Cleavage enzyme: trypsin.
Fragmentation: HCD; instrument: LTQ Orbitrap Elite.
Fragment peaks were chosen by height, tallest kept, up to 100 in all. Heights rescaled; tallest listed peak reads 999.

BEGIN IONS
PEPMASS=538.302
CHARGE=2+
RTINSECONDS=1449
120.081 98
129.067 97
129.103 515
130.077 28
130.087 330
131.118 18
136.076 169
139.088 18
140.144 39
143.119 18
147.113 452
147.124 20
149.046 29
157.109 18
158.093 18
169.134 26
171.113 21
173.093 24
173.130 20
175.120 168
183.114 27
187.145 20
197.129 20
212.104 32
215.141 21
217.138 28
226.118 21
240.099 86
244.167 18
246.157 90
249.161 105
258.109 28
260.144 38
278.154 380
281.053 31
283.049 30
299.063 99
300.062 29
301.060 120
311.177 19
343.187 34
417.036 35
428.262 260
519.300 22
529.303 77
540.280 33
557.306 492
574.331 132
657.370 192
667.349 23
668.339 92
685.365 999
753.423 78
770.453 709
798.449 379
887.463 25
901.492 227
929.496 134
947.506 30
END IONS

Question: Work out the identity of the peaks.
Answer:
- y1, 147.113
- y2, 278.154
- y4, 519.300
- b4, 428.262
- b5, 557.306
- b6, 685.365
- b6^2, 343.187
- b7, 798.449
- b8, 929.496
- y1-H2O, 129.103
- y1-NH3, 130.087
- y2-H2O, 260.144
- y8-H2O, 901.492
- b5-NH3, 540.280
- b6-H2O, 667.349
- b6-NH3, 668.339
- a6, 657.370
- a7, 770.453
- int(TL-CO), 187.145
- int(TL-H2O), 197.129
- int(TL), 215.141
- int(EQ-H2O), 240.099
- int(EQ), 258.109

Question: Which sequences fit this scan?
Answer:
1. RGTLEQIMK (prob. 0.98)